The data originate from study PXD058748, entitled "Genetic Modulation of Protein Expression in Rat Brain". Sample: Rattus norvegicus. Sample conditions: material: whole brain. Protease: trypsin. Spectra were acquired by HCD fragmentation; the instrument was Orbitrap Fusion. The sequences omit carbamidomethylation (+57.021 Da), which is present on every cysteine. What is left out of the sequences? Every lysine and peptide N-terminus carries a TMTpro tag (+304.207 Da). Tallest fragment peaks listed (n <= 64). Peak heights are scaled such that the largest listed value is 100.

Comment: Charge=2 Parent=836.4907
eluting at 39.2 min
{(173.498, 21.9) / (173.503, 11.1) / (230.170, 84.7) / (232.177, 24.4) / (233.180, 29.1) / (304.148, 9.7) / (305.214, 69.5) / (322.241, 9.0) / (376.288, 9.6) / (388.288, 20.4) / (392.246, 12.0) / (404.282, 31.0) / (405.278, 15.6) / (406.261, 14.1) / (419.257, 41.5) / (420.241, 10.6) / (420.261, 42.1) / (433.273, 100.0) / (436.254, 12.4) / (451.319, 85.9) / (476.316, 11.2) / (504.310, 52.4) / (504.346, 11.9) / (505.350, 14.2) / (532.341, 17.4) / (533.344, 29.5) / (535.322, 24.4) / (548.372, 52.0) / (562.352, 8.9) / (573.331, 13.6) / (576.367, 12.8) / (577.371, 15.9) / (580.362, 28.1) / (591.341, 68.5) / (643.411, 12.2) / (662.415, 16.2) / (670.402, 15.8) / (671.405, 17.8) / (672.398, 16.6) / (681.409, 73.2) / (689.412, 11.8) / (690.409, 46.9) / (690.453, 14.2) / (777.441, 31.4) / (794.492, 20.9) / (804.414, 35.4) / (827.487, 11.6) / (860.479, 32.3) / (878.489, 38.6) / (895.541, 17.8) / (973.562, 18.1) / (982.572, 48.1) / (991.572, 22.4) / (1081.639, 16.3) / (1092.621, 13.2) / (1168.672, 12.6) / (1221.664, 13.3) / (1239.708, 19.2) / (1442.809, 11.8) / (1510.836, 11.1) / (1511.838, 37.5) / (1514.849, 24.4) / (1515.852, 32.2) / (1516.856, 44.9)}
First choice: QASVSTITEK - near certain
Backbone bonds with an ion: 9 of 9
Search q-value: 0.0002
Protein's organism: Rattus norvegicus
Observed mass: 1670.967 Da
Peak identities:
{(173.498, 21.9) [?] / (173.503, 11.1) [?] / (230.170, 84.7) [?] / (232.177, 24.4) [?] / (233.180, 29.1) [?] / (304.148, 9.7) [?] / (305.214, 69.5) [whole tag] / (322.241, 9.0) [?] / (376.288, 9.6) [?] / (388.288, 20.4) [?] / (392.246, 12.0) [?] / (404.282, 31.0) [?] / (405.278, 15.6) [a1+] / (406.261, 14.1) [?] / (419.257, 41.5) [?] / (420.241, 10.6) [?] / (420.261, 42.1) [?] / (433.273, 100.0) [b1+] / (436.254, 12.4) [?] / (451.319, 85.9) [y1+] / (476.316, 11.2) [a2+] / (504.310, 52.4) [b2+] / (504.346, 11.9) [?] / (505.350, 14.2) [?] / (532.341, 17.4) [?] / (533.344, 29.5) [?] / (535.322, 24.4) [?] / (548.372, 52.0) [?] / (562.352, 8.9) [y2-H2O+] / (573.331, 13.6) [b3-H2O+] / (576.367, 12.8) [?] / (577.371, 15.9) [?] / (580.362, 28.1) [y2+] / (591.341, 68.5) [b3+] / (643.411, 12.2) [?] / (662.415, 16.2) [a4+] / (670.402, 15.8) [?] / (671.405, 17.8) [?] / (672.398, 16.6) [b4-H2O+] / (681.409, 73.2) [y3+] / (689.412, 11.8) [?] / (690.409, 46.9) [b4+] / (690.453, 14.2) [?] / (777.441, 31.4) [b5+] / (794.492, 20.9) [y4+] / (804.414, 35.4) [?] / (827.487, 11.6) [parent-H2O++] / (860.479, 32.3) [b6-H2O+] / (878.489, 38.6) [b6+] / (895.541, 17.8) [y5+] / (973.562, 18.1) [b7-H2O+] / (982.572, 48.1) [y6+] / (991.572, 22.4) [b7+] / (1081.639, 16.3) [y7+] / (1092.621, 13.2) [b8+] / (1168.672, 12.6) [y8+] / (1221.664, 13.3) [b9+] / (1239.708, 19.2) [y9+] / (1442.809, 11.8) [?] / (1510.836, 11.1) [?] / (1511.838, 37.5) [?] / (1514.849, 24.4) [?] / (1515.852, 32.2) [?] / (1516.856, 44.9) [?]}